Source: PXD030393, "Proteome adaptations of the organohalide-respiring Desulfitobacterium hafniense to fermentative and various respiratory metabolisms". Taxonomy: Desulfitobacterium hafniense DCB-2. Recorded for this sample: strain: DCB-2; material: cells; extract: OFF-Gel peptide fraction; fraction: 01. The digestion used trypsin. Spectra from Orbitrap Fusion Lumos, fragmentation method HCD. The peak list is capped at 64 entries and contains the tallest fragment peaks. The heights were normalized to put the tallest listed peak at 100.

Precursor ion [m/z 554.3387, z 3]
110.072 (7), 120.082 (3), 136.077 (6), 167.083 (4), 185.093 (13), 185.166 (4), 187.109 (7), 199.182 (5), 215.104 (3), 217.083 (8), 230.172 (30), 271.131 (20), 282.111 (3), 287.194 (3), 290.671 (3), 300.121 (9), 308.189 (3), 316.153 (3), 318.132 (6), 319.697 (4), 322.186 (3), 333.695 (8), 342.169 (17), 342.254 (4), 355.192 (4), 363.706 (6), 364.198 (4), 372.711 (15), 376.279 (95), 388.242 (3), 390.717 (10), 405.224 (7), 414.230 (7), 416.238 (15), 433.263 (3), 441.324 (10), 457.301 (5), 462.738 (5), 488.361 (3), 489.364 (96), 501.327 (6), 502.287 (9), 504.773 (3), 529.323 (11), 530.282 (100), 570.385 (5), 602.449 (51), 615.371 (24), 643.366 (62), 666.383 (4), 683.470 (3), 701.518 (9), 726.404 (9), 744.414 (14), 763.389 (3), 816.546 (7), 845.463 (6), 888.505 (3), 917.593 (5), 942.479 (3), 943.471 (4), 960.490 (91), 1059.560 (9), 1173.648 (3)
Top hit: [TMT6plex]-GENITTDVLLK[TMT6plex] (very strong, 99%)
Modified residues: a TMT 6/10/11-plex tag on the N-terminus and a TMT 6/10/11-plex tag on K11
Share of listed intensity explained: 75%
Bond coverage: 10 of 10
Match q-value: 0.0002
Ion assignments: 187.109 is int(DV-28); 215.104 is int(DV); 217.083 is int(TD); 230.172 is cleaved tag; 287.194 is b1; 300.121 is int(TTD-18); 316.153 is int(TDV); 318.132 is int(TTD); 376.279 is y1; 388.242 is a2; 416.238 is b2; 489.364 is y2; 502.287 is a3; 530.282 is b3; 602.449 is y3; 615.371 is a4; 643.366 is b4; 701.518 is y4; 726.404 is b5-18; 744.414 is b5; 816.546 is y5; 845.463 is b6; 917.593 is y6; 942.479 is b7-18; 943.471 is b7-17; 960.490 is b7; 1059.560 is b8